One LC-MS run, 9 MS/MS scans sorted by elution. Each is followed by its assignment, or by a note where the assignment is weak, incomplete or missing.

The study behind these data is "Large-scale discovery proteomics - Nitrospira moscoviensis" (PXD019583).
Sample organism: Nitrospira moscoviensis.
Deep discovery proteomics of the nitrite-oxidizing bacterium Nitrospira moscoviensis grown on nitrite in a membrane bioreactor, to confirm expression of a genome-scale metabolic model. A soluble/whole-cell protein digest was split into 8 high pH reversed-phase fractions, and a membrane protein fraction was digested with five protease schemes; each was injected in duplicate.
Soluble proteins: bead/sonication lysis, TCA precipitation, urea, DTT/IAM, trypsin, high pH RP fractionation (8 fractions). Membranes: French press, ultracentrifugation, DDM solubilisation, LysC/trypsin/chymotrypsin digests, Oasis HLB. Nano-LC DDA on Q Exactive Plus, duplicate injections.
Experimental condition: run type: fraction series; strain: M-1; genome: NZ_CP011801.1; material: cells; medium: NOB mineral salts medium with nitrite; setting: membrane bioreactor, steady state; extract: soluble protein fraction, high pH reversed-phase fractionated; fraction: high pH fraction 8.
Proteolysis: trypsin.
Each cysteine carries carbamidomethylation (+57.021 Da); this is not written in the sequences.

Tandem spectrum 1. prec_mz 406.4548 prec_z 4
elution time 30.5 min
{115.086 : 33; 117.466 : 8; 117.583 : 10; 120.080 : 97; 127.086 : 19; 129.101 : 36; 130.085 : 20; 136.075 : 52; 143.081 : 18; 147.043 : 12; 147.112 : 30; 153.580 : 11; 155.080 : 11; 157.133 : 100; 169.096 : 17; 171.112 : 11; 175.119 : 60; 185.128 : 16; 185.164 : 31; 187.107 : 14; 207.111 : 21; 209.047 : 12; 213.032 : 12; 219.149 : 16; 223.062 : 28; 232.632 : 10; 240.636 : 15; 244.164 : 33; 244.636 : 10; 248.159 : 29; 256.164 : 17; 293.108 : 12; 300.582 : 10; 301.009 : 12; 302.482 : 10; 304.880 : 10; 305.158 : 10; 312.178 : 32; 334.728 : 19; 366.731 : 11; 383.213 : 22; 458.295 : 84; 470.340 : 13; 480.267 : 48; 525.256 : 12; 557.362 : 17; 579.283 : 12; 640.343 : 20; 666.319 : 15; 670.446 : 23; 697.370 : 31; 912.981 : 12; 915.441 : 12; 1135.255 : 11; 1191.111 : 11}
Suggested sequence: AIVDATHYASNPAHR 90%
Calculated mass: 1621.7961 Da; Protein's organism: Nitrospira moscoviensis; Neutral mass: 1621.790 Da
Fragment assignments: y1 +R = 175.119 | y2 +H = 312.178 | y3 +A = 383.213 | y4 +P = 480.267 | y4^2 = 240.636 | y8 = 915.441 | b2 +AI = 185.128 | a2 = 157.133 | immonium Y = 136.075

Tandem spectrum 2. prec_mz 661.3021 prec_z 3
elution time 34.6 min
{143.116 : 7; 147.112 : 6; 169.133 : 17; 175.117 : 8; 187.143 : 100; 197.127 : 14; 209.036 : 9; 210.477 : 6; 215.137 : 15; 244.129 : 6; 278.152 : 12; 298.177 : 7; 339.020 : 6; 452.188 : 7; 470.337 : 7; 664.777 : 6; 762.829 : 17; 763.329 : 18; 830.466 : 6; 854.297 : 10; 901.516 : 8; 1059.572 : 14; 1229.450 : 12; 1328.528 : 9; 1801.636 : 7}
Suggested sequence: TIAATPVVCSKGDDCEMK 90%
Calculated mass: 1980.8955 Da; Protein's organism: Nitrospira moscoviensis; Neutral mass: 1980.884 Da
Fragment assignments: y1 +K = 147.112 | y2 +M = 278.152 | y7 = 854.297 | y10 +CSK = 1229.450 | y11 +V = 1328.528 | y13^2 +PV = 762.829 | b2 +TI = 215.137 | b2-H2O = 197.127 | a2 = 187.143 | internal-AAT = 244.129 | internal-TPV = 298.177 | y13^2 13C = 763.329

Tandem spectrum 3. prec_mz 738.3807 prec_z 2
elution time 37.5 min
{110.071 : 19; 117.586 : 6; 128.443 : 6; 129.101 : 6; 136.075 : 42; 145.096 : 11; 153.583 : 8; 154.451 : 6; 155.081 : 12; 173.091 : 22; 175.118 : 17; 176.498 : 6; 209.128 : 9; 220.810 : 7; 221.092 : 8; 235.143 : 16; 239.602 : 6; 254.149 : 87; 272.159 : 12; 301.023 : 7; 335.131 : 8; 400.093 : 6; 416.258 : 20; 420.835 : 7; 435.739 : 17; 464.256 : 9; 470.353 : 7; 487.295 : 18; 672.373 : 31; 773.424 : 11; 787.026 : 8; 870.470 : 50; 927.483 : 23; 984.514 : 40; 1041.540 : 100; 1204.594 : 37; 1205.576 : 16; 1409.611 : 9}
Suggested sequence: ATVYGGGPTGQAGALR 99%
Calculated mass: 1474.7528 Da; Protein's organism: Nitrospira moscoviensis; Neutral mass: 1474.747 Da
Fragment assignments: y1 +R = 175.118 | y4 +GAL = 416.258 | y5 +A = 487.295 | y7 +GQ = 672.373 | y8 +T = 773.424 | y9 +P = 870.470 | y9^2 = 435.739 | y10 +G = 927.483 | y10^2 = 464.256 | y11 +G = 984.514 | y12 +G = 1041.540 | y13 +Y = 1204.594 | b2 +AT = 173.091 | b3 +V = 272.159 | b2-H2O = 155.081 | b3-H2O = 254.149 | a2 = 145.096 | internal-YG = 221.092 | internal-YGGG = 335.131 | immonium Y = 136.075

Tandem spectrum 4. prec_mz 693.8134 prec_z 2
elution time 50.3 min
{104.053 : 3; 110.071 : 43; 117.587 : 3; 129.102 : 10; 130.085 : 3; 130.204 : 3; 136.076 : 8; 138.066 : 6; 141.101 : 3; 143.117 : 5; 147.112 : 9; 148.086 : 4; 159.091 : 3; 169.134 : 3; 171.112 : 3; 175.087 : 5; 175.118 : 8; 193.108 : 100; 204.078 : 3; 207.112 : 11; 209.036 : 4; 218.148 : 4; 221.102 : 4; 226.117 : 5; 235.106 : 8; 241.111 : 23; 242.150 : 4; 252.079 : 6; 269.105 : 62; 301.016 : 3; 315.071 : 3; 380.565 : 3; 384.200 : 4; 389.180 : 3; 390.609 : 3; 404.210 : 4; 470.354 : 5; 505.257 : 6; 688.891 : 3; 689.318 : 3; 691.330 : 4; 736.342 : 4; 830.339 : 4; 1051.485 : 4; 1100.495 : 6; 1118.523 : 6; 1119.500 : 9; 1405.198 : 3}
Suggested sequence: HMPAGW[Oxidation]WTDAAK 60%; or HMPAGWW[Oxidation]TDAAK 20%; or HMP[Oxidation]AGWWTDAAK 15%
Protein's organism: Nitrospira moscoviensis; Neutral mass: 1385.612 Da
Fragment assignments (best match): y1 +K = 147.112 | y2 +A = 218.148 | y4 +DA = 404.210 | y5 +T = 505.257 | y6 +W = 691.330 | y10 = 1118.523 | b2 +HM = 269.105 | y1-H2O = 129.102 | y1-NH3 = 130.085 | y10-H2O = 1100.495 | a2 = 241.111 | internal-PAG = 226.117 | immonium M = 104.053 | immonium H = 110.071 | immonium W = 159.091

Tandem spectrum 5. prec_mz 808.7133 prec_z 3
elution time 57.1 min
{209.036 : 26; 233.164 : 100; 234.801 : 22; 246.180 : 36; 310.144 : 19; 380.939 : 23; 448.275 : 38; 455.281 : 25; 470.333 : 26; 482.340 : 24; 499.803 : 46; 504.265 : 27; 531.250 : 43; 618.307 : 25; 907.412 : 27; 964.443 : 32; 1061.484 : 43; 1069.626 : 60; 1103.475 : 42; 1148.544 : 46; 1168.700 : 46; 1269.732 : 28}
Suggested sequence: IFDTTLRDGEQSPGASMNVEEK 90%
Calculated mass: 2423.1275 Da; Protein's organism: Nitrospira moscoviensis; Neutral mass: 2423.118 Da
Fragment assignments: y4 = 504.265 | y5 +N = 618.307 | y8 +ASM = 907.412 | y9 +G = 964.443 | y10 +P = 1061.484 | y10^2 = 531.250 | b10 = 1148.544 | a2 = 233.164
Looks chimeric with: RVLLSSLTGAAVTTVK [z=2] - y2 = 246.180 | y4 = 448.275 | b4 = 482.340 | b11 = 1069.626 | b12 = 1168.700

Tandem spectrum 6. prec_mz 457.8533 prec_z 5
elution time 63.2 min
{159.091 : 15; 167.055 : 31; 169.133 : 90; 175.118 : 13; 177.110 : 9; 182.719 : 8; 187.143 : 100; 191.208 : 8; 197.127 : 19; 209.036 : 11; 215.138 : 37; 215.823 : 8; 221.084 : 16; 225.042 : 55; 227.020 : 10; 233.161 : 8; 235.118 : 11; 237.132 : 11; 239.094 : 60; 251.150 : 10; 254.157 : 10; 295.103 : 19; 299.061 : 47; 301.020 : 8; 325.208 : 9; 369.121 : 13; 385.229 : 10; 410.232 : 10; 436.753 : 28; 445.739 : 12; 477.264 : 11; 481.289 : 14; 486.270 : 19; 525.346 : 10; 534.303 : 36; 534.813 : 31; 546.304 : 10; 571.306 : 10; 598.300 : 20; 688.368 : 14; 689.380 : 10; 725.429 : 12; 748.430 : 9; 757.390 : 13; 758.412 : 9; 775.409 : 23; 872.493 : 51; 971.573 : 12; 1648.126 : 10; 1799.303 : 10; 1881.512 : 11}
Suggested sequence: TLSPLHVPSGPMPVFAEHLKK 90%
Calculated mass: 2284.2402 Da; Protein's organism: Nitrospira moscoviensis; Neutral mass: 2284.230 Da
Fragment assignments: y4 = 525.346 | y6 +AE = 725.429 | y7 +F = 872.493 | y7^2 = 436.753 | y8 +V = 971.573 | y9^2 +P = 534.813 | y15^3 = 546.304 | b2 +TL = 215.138 | b7 = 748.430 | b2-H2O = 197.127 | b10-H2O^2 = 486.270 | a2 = 187.143

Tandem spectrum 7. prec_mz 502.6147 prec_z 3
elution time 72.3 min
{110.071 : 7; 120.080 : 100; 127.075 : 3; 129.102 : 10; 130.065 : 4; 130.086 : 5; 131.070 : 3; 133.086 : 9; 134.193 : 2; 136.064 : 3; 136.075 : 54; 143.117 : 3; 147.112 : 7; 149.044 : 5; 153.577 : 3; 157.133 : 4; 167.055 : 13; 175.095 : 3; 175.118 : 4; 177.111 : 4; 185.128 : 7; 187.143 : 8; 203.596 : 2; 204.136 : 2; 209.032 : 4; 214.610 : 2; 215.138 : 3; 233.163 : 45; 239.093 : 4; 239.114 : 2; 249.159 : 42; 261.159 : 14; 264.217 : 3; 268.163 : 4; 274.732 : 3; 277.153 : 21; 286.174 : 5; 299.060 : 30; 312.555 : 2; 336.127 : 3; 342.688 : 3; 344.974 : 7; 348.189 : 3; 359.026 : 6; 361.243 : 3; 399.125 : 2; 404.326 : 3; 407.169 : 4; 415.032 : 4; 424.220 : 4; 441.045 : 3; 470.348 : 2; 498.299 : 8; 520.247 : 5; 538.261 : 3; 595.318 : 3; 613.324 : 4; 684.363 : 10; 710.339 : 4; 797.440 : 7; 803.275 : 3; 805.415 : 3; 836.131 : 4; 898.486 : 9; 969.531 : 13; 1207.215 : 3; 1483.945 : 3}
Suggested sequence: FLYLATLADHTIK 99%
Calculated mass: 1504.8290 Da; Protein's organism: Nitrospira moscoviensis; Neutral mass: 1504.822 Da
Fragment assignments: y1 +K = 147.112 | y3 +TI = 361.243 | y4 +H = 498.299 | y5 +D = 613.324 | y6 +A = 684.363 | y6^2 = 342.688 | y7 +L = 797.440 | y8 +T = 898.486 | y9 +A = 969.531 | b2 +FL = 261.159 | b3 +Y = 424.220 | y1-H2O = 129.102 | y1-NH3 = 130.086 | y5-H2O = 595.318 | a2 = 233.163 | internal-LA-CO = 157.133 | internal-LA = 185.128 | internal-TL-CO = 187.143 | internal-TL = 215.138 | internal-HT = 239.114 | internal-LY-CO = 249.159 | internal-LAT-H2O = 268.163 | internal-LY = 277.153 | internal-LAT = 286.174 | internal-YLA = 348.189 | immonium H = 110.071 | immonium F = 120.080 | immonium Y = 136.075

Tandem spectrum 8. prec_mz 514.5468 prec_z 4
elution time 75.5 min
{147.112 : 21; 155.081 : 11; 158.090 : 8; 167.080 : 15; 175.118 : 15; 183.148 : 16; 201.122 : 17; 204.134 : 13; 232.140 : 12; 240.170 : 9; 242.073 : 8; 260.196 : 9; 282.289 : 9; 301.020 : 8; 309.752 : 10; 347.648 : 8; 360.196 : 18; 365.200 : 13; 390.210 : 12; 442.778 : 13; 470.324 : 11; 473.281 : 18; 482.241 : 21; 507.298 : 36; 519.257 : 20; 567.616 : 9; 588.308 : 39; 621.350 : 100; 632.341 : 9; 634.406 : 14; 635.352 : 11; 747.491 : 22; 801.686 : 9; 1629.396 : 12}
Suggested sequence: APRPIVIHELDILDLQGR 99%
Calculated mass: 2054.1637 Da; Protein's organism: Nitrospira moscoviensis; Neutral mass: 2054.158 Da
Fragment assignments: y1 +R = 175.118 | y2 +G = 232.140 | y3 +Q = 360.196 | y4 +L = 473.281 | y5 +D = 588.308 | b6 = 634.406 | b7 +I = 747.491 | b8^2 +H = 442.778 | b9^2 +E = 507.298 | b11^2 +LD = 621.350 | y1-NH3 = 158.090

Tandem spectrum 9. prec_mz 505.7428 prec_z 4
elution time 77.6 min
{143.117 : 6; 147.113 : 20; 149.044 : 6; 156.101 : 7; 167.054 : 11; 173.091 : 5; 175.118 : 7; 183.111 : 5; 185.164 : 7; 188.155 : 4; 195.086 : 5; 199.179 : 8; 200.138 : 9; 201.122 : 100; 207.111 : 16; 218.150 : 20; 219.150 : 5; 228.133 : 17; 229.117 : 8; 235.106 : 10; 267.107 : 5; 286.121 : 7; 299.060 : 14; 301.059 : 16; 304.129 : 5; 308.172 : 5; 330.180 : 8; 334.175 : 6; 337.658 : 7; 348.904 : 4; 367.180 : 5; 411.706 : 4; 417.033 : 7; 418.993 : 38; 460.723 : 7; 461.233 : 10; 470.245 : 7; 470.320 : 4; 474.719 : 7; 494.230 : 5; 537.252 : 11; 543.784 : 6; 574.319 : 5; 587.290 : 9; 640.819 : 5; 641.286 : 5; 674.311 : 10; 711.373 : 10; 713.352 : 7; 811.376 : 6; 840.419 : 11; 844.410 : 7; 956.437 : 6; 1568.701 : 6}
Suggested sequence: DIATMAHELGHAVHGMMAK 90%
Calculated mass: 2018.9489 Da; Protein's organism: Nitrospira moscoviensis; Neutral mass: 2018.942 Da
Fragment assignments: y1 +K = 147.113 | y2 +A = 218.150 | y5 +GMM = 537.252 | y6 +H = 674.311 | y6^2 = 337.658 | y8 +AV = 844.410 | y12^2 = 640.819 | b2 +DI = 229.117 | y2-H2O = 200.138 | a2 = 201.122 | internal-LGH = 308.172
Looks chimeric with: GGIISFVEHLNEAK [z=3] - b3 = 228.133 | y4 = 461.233 | y5 = 574.319 | y6 = 711.373 | y7 = 840.419